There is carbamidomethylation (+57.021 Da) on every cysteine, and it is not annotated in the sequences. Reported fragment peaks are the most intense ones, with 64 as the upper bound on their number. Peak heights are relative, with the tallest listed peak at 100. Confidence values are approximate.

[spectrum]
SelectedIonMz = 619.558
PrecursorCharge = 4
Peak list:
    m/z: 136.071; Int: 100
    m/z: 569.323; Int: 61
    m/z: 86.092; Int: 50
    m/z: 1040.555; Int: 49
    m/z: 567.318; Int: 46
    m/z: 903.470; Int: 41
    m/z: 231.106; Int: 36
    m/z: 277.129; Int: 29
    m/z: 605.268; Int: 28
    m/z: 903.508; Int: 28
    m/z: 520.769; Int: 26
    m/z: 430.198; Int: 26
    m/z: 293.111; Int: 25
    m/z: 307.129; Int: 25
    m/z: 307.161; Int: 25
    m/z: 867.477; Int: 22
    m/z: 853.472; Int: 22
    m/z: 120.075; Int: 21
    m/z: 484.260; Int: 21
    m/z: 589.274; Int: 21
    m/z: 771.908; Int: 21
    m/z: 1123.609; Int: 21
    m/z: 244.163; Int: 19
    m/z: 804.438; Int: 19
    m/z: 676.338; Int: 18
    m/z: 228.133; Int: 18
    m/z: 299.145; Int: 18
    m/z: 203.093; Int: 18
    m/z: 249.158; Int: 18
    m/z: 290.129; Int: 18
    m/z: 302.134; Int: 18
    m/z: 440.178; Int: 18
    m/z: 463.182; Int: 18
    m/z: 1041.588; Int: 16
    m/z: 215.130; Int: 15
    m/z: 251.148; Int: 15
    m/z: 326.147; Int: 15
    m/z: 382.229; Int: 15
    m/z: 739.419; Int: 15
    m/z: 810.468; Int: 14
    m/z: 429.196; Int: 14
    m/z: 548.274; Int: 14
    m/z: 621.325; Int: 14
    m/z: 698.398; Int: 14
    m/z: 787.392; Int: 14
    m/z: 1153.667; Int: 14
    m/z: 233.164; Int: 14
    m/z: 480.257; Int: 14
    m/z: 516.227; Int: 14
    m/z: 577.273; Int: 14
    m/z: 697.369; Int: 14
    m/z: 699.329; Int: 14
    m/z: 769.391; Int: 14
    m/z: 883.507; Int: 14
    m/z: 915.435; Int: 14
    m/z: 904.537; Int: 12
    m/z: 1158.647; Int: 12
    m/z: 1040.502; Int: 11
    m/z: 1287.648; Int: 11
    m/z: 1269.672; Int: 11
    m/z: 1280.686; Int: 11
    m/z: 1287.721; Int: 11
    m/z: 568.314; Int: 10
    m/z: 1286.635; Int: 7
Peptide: TEAAFSYYEFLLHVQQQICK 90%
Chemical formula: C114H167N27O33S
Share of listed intensity explained: 9%
Cleavages seen: 5 of 19
Protein: Protein transport protein Sec24B (SEC24B, O95487)
Ions assigned:
302.134  b3
520.769  y8++
676.338  y5
771.908  y12++
903.470  y7

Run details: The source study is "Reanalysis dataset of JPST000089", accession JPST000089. The sample under study is from Homo sapiens. Sample details: strain: TIG-120; material: dermal fibroblast cells. Proteolytic enzyme: trypsin. The experiment used TripleTOF 5600 as its mass spectrometer.